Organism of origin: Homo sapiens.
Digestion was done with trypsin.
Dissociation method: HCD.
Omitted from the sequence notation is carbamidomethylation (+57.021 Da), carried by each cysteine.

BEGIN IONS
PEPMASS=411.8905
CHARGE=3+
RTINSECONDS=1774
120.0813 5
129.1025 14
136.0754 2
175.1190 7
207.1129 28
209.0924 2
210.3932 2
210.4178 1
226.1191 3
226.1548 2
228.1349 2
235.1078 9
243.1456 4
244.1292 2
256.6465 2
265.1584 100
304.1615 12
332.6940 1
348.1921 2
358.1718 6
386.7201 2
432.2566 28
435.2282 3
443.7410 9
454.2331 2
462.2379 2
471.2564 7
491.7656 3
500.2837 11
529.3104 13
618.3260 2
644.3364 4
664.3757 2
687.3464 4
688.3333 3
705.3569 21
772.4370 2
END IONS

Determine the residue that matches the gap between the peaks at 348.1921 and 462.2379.
Gap: 114.0458 | Match: asparagine (N) | Residue mass: 114.0429

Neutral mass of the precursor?
Result 1232.650 Da; calc: (m/z − 1.00728) × 3.

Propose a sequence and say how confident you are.
SFLNKDPKER [almost certain]

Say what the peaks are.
[(175.1190, "y1"), (304.1615, "y2"), (432.2566, "y3"), (529.3104, "y4"), (265.1584, "y4^2"), (644.3364, "y5"), (772.4370, "y6"), (386.7201, "y6^2"), (443.7410, "y7^2"), (500.2837, "y8^2"), (235.1078, "b2"), (348.1921, "b3"), (462.2379, "b4"), (705.3569, "b6"), (256.6465, "y4-17^2"), (435.2282, "y7-17^2"), (491.7656, "y8-17^2"), (687.3464, "b6-18"), (688.3333, "b6-17"), (207.1129, "a2"), (226.1548, "PK internal"), (228.1349, "LN internal"), (243.1456, "NK internal"), (244.1292, "KD internal"), (358.1718, "NKD internal"), (471.2564, "LNKD internal"), (120.0813, "immonium F")]

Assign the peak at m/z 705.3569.
m/z 705.3569 = b6; the first 6 residues (SFLNKD), charge 1+.

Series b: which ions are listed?
b2, b3, b4 and b6.

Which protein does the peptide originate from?
Protein kinase C iota type (PRKCI, P41743), residues 495 to 504.